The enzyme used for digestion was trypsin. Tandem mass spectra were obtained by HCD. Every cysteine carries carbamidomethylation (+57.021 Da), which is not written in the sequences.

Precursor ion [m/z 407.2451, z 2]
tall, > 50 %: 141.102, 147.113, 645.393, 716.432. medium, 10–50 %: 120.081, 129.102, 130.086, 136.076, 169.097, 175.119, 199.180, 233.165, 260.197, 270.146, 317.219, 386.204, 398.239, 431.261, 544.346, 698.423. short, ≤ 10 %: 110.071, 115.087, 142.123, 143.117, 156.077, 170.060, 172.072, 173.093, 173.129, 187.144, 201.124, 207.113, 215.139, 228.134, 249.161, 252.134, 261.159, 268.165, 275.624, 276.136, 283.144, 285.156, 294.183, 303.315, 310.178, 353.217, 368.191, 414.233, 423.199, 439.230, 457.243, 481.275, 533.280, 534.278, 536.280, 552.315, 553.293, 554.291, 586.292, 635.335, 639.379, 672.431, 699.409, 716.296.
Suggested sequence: PATINGLK
Confidence in the match: confident, 99%
PTMs: none | Chemical formula: C36H64N10O11 | Error: +0.1 ppm | Intensity explained: 71% | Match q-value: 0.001 | Precursor neutral mass: 812.476 Da | Specificity: one end was not made by the enzyme
Peak annotations: y1-H2O = 129.10, y1-NH3 = 130.09, a2 = 141.10, y1 = 147.11, b2 = 169.10, int. NG = 172.07, int. AT = 173.09, int. TI-CO = 187.14, int. TI = 215.14, int. IN = 228.13, b3-H2O = 252.13, y2 = 260.20, b3 = 270.15, int. ING = 285.16, y3 = 317.22, int. TING = 386.20, parent-H2O++ = 398.24, y4-NH3 = 414.23, y4 = 431.26, b6-H2O = 536.28, y5 = 544.35, b6 = 554.29, y6 = 645.39, y7-H2O = 698.42, y7-NH3 = 699.41, y7 = 716.43